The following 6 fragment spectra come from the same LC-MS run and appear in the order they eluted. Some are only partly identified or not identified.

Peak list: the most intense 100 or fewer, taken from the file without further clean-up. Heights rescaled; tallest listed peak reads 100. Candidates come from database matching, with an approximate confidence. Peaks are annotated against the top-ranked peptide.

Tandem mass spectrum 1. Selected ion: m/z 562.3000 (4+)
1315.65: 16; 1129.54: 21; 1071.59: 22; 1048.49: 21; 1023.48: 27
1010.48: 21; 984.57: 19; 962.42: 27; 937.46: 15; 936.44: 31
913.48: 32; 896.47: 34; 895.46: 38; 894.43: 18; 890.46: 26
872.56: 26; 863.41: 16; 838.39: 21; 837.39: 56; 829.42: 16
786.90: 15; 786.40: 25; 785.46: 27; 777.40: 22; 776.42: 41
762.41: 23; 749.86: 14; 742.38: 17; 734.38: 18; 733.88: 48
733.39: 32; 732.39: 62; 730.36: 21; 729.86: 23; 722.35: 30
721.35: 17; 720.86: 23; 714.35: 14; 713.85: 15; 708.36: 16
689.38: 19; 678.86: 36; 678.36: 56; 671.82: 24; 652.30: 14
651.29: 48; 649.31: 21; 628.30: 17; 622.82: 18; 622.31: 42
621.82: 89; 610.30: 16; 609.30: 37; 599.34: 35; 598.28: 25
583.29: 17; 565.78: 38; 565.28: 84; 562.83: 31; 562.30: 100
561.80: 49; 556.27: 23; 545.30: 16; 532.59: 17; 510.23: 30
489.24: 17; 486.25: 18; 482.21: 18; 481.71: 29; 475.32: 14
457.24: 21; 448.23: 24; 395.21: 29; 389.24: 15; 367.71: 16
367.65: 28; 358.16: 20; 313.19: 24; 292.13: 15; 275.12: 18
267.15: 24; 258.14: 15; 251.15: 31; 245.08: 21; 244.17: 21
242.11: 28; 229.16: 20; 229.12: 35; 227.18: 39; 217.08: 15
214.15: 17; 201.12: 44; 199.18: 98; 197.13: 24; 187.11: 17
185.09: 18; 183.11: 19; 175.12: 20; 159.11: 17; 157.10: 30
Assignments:
389.24  y3
689.38  y6
776.42  y7
913.48  y8
457.24  y8^2+
1129.54  y10
565.28  y10^2+
621.82  y11^2+
678.36  y12^2+
742.38  y13^2+
486.25  b4
599.34  b5
762.41  b6
890.46  b7
258.14  y2-18
895.46  y8-18
448.23  y8-18^2+
556.27  y10-18^2+
733.88  y13-17^2+
358.16  internal DEL
565.78  y10^2+ isotope
678.86  y12^2+ isotope
734.38  y13-17^2+ isotope
896.47  y8-18 isotope
Candidate: LKDELYQIISEHSGKDIEK via the M+1 peak (firm)

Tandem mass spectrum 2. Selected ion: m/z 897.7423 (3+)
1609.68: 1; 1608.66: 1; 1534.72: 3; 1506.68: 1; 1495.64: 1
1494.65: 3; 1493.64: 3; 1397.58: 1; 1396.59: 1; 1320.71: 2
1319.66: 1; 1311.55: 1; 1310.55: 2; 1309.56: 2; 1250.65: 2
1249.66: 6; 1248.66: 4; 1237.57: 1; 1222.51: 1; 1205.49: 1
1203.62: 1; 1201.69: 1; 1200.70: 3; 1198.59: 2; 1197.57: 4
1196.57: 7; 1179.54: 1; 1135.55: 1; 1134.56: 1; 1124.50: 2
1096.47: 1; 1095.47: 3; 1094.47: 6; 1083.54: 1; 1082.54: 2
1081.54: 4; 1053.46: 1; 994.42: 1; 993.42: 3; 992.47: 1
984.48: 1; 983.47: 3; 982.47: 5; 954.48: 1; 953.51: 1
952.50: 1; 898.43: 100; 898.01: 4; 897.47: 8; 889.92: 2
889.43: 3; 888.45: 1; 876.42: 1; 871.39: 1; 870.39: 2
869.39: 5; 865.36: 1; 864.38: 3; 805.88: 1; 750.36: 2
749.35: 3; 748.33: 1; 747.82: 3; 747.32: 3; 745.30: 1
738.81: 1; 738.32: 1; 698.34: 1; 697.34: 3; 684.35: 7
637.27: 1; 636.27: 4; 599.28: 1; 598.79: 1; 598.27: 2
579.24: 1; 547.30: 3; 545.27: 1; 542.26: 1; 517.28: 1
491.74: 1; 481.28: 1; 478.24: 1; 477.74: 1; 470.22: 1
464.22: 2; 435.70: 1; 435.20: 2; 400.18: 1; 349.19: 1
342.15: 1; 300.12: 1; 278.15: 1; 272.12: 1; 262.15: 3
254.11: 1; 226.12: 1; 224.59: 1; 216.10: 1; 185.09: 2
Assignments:
278.15  y2
349.19  y3
464.22  y4
579.24  y5
636.27  y6
749.35  y7
864.38  y8
993.42  y9
1094.47  y10
1222.51  y11
1309.56  y12
1396.59  y13
1493.64  y14
747.32  y14^2+
1608.66  y15
342.15  b3
470.22  b4
598.27  b5
697.34  b6
869.39  b8
435.20  b8^2+
982.47  b9
491.74  b9^2+
1081.54  b10
1196.57  b11
598.79  b11^2+
1205.49  y11-17
738.32  y14-18^2+
738.81  y14-17^2+
1179.54  b11-17
954.48  a9
185.09  internal PS
216.10  internal SQ
272.12  internal VGD
300.12  internal DPS
400.18  internal QVGD
435.70  b8^2+ isotope
637.27  y6 isotope
698.34  b6 isotope
747.82  y14^2+ isotope
748.33  y14^2+ 2nd isotope
750.36  y7 isotope
870.39  b8 isotope
871.39  b8 2nd isotope
983.47  b9 isotope
984.48  b9 2nd isotope
994.42  y9 isotope
1082.54  b10 isotope
1083.54  b10 2nd isotope
1095.47  y10 isotope
1096.47  y10 2nd isotope
1197.57  b11 isotope
1198.59  b11 2nd isotope
1310.55  y12 isotope
1311.55  y12 2nd isotope
1494.65  y14 isotope
1495.64  y14 2nd isotope
Candidate: FGHQQVGDIVDPSSQTEDLGDDAMK via the M+2 peak (firm)

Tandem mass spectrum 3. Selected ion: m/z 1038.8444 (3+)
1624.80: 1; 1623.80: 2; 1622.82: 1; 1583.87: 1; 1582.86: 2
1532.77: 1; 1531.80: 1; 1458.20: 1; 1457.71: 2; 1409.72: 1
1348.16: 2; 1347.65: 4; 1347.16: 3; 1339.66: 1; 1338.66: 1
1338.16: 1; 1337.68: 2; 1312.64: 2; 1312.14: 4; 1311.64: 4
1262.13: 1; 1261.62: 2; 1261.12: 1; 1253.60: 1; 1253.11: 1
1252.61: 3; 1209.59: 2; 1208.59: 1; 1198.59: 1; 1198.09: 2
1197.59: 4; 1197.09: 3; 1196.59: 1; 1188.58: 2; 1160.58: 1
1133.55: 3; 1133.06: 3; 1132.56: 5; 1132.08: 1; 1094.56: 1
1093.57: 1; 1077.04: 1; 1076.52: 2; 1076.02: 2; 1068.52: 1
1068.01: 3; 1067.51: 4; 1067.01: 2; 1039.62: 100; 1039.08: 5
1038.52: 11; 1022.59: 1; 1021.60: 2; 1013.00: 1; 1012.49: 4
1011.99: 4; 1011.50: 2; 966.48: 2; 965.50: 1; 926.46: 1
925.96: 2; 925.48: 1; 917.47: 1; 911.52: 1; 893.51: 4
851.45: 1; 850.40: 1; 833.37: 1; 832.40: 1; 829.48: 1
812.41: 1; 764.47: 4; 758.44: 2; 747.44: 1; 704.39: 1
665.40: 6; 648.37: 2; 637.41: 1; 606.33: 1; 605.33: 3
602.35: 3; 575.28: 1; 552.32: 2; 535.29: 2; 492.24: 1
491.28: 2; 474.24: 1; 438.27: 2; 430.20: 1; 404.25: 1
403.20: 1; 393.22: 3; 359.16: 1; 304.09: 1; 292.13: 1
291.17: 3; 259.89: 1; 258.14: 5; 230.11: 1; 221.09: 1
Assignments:
291.17  y3
404.25  y4
491.28  y5
605.33  y6
704.39  y7
851.45  y8
966.48  y9
1094.56  y10
1209.59  y11
1337.68  y12
1623.80  y15
812.41  y15^2+
925.96  y17^2+
1011.99  y19^2+
1076.02  y20^2+
1132.56  y21^2+
1197.09  y22^2+
1261.12  y23^2+
1311.64  y24^2+
1347.16  y25^2+
258.14  b3
492.24  b5
850.40  b8
917.47  y17-17^2+
1067.01  y20-18^2+
1067.51  y20-17^2+
1188.58  y22-17^2+
1252.61  y23-17^2+
1338.16  y25-18^2+
403.20  b4-18
474.24  b5-18
575.28  b6-18
833.37  b8-17
221.09  internal GY
230.11  internal TQ
292.13  internal GYA
359.16  internal TQE
606.33  y6 isotope
926.46  y17^2+ isotope
1012.49  y19^2+ isotope
1013.00  y19^2+ 2nd isotope
1068.01  y20-17^2+ isotope
1068.52  y20-17^2+ 2nd isotope
1076.52  y20^2+ isotope
1133.06  y21^2+ isotope
1197.59  y22^2+ isotope
1198.09  y22^2+ 2nd isotope
1198.59  y22^2+ 3rd isotope
1253.11  y23-17^2+ isotope
1253.60  y23-17^2+ 2nd isotope
1261.62  y23^2+ isotope
1262.13  y23^2+ 2nd isotope
1312.14  y24^2+ isotope
1312.64  y24^2+ 2nd isotope
1338.66  y25-18^2+ isotope
1347.65  y25^2+ isotope
1348.16  y25^2+ 2nd isotope
1624.80  y15 isotope
Candidate: SLGYATQEIQGDQVNTAKDQN(deam)FVNSLSGK via the M+1 peak (fair); or SLGYATQEIQGDQVNTAKDQ(deam)NFVNSLSGK via the M+1 peak (speculative)

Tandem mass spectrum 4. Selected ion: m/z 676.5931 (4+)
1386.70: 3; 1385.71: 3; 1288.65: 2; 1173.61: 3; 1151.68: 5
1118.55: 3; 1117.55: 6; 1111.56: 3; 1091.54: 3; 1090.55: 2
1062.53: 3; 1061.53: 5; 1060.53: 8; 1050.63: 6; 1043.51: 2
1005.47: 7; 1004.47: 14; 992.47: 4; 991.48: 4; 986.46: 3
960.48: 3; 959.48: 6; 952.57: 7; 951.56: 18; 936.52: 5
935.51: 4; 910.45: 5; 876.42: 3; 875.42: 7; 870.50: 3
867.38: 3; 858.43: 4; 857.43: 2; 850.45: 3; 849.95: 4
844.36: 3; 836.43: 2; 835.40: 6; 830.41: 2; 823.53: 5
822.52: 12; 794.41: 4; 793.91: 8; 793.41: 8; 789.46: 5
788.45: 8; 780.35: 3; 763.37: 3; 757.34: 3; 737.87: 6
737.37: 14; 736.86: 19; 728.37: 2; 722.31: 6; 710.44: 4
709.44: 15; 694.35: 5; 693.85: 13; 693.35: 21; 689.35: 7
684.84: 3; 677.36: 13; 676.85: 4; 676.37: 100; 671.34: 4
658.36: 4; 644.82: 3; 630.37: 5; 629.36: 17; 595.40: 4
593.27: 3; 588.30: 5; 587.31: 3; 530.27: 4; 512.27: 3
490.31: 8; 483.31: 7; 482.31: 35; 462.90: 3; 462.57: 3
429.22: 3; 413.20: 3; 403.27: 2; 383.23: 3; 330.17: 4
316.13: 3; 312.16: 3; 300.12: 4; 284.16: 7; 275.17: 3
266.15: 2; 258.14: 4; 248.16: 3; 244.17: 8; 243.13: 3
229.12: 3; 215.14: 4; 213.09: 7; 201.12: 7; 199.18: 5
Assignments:
275.17  y2
403.27  y3
629.36  y5
858.43  y7
959.48  y8
1060.53  y9
1173.61  y10
587.31  y10^2+
644.82  y11^2+
693.35  y12^2+
462.57  y12^3+
736.86  y13^2+
793.41  y14^2+
849.95  y15^2+
588.30  b6
689.35  b7
875.42  b8
1004.47  b9
1117.55  b10
258.14  y2-17
684.84  y12-17^2+
671.34  b7-18
986.46  b9-18
300.12  internal SPD
312.16  internal DLT-18
330.17  internal DLT
413.20  internal ISPD
630.37  y5 isotope
693.85  y12^2+ isotope
694.35  y12^2+ 2nd isotope
737.37  y13^2+ isotope
737.87  y13^2+ 2nd isotope
793.91  y14^2+ isotope
850.45  y15^2+ isotope
960.48  y8 isotope
1005.47  b9 isotope
1061.53  y9 isotope
1062.53  y9 2nd isotope
1118.55  b10 isotope
Candidate: SSDKGLTWEIISPDLTTNDPEKQK via the M+1 peak (firm)

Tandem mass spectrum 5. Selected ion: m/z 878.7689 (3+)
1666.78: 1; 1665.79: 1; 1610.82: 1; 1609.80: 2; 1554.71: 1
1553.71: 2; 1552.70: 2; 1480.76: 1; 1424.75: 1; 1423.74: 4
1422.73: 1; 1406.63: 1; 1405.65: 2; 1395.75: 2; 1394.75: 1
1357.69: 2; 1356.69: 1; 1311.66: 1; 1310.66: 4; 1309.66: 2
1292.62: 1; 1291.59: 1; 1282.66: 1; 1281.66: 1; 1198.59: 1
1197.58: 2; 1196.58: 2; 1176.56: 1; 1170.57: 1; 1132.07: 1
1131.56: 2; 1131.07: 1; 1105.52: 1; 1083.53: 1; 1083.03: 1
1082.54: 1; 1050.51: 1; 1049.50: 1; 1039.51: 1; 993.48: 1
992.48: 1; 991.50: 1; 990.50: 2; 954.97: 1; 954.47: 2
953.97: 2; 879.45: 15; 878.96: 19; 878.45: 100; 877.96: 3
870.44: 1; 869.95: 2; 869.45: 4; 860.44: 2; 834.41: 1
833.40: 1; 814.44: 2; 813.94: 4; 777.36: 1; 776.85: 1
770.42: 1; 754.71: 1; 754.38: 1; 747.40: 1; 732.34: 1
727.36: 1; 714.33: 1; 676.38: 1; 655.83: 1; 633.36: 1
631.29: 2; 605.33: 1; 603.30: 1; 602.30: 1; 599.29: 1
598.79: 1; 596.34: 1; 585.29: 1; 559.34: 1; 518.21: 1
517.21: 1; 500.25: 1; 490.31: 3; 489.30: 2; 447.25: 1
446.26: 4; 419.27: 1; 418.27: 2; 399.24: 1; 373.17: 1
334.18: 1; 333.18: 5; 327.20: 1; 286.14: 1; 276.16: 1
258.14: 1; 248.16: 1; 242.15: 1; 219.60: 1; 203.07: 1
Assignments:
418.27  y4
633.36  y6
770.42  y7
990.50  y9
1105.52  y10
1176.56  y11
1291.59  y12
1405.65  y13
1552.70  y14
776.85  y14^2+
1665.79  y15
833.40  y15^2+
953.97  y18^2+
1082.54  y21^2+
1131.07  y22^2+
286.14  b3
373.17  b4
727.36  b8
258.14  a3
242.15  internal IGA
954.47  y18^2+ isotope
954.97  y18^2+ 2nd isotope
991.50  y9 isotope
1131.56  y22^2+ isotope
1132.07  y22^2+ 2nd isotope
1553.71  y14 isotope
1554.71  y14 2nd isotope
1666.78  y15 isotope
Candidate: LGDSPSGIGAIIFNDAN(deam)GYHSQTGLK via the M+1 peak (good)

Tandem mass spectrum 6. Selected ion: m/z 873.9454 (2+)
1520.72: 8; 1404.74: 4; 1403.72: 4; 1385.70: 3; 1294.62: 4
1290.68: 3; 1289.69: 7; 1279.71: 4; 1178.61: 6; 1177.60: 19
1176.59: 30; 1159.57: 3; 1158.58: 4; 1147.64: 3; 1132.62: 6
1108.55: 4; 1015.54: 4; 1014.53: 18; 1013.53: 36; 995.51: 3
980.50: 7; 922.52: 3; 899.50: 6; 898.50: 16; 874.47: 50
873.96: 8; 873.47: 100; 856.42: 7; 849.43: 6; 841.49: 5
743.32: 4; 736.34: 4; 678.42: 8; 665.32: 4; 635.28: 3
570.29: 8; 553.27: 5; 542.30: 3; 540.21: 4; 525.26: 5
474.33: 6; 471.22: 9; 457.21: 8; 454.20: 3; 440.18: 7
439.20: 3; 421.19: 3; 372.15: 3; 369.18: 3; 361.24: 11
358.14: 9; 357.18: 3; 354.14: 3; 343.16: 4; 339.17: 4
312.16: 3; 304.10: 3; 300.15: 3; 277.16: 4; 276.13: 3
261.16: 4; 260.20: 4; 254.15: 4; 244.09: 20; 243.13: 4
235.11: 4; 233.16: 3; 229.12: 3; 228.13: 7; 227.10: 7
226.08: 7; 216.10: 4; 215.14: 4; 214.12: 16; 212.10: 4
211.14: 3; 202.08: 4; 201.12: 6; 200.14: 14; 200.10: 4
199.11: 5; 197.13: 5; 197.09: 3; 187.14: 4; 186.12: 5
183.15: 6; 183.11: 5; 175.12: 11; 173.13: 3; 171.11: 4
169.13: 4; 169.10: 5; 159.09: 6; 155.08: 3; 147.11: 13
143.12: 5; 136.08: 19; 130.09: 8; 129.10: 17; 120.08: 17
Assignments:
147.11  y1
260.20  y2
361.24  y3
474.33  y4
678.42  y6
841.49  y7
898.50  y8
1013.53  y9
1176.59  y10
1289.69  y11
1403.72  y12
214.12  b2
343.16  b3
457.21  b4
570.29  b5
129.10  y1-18
130.09  y1-17
995.51  y9-18
1158.58  y10-18
1159.57  y10-17
1385.70  y12-18
197.09  b2-17
439.20  b4-18
440.18  b4-17
553.27  b5-17
186.12  a2
187.14  internal IT-28
197.13  internal IT-18
200.14  internal NL-28
215.14  internal IT
216.10  internal NE-28
226.08  internal NE-18
228.13  internal NL
244.09  internal NE
277.16  internal LY
339.17  internal ENL-18
357.18  internal ENL
358.14  internal NEN
471.22  internal NENL
120.08  F immonium
136.08  Y immonium
899.50  y8 isotope
1014.53  y9 isotope
1015.54  y9 2nd isotope
1177.60  y10 isotope
1178.61  y10 2nd isotope
1290.68  y11 isotope
Candidate: VNENLYN(deam)GYGFITLK via the M+1 peak (good)

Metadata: Organism(s): Maribacter sp. MAR_2009_72. Experimental condition: strain: MAR_2009_72 (DSM 29384); material: cells; medium: HaHa_100V with 0.3 g/L casamino acids; treatment: galactose; dose: 2 g/L; time: harvest at OD600 0.25. Proteins were digested with trypsin. Recorded with HCD fragmentation (instrument: Q Exactive HF).